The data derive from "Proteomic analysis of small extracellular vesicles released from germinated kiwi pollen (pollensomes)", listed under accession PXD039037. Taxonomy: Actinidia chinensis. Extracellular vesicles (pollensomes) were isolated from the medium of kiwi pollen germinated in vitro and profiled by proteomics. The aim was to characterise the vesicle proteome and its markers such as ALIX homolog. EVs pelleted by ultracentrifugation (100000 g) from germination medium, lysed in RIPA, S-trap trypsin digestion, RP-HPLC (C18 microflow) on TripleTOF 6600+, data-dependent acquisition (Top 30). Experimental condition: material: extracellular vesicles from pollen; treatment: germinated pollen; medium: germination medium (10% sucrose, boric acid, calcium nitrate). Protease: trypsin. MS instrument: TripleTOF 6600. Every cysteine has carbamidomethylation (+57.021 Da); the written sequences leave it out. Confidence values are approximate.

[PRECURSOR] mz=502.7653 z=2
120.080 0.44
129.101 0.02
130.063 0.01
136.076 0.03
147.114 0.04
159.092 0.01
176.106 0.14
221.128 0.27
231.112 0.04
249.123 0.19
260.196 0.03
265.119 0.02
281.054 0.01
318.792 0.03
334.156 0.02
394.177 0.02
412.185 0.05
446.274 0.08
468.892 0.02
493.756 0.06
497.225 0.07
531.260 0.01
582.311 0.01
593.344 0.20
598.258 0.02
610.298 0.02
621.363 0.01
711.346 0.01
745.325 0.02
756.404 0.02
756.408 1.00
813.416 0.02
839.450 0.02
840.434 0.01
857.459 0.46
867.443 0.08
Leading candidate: FTYFWIK [secure]
Modifications: none; Elemental formula: C54H69N9O10; Monoisotopic mass: 1003.5167 Da; Precursor error: -0.7 ppm; Bond coverage: 6 of 6; Observed mass: 1003.516 Da
Explained peaks: 120.08 (immonium F) | 129.10 (y1-H2O) | 136.08 (immonium Y) | 147.11 (y1) | 159.09 (immonium W) | 221.13 (a2) | 231.11 (b2-H2O) | 249.12 (b2) | 260.20 (y2) | 265.12 (int TY) | 334.16 (int FW) | 394.18 (b3-H2O) | 412.19 (b3) | 446.27 (y3) | 493.76 (parent-H2O²⁺) | 593.34 (y4) | 610.30 (int YFWI) | 745.33 (b5) | 756.41 (y5) | 839.45 (y6-H2O) | 840.43 (y6-NH3) | 857.46 (y6)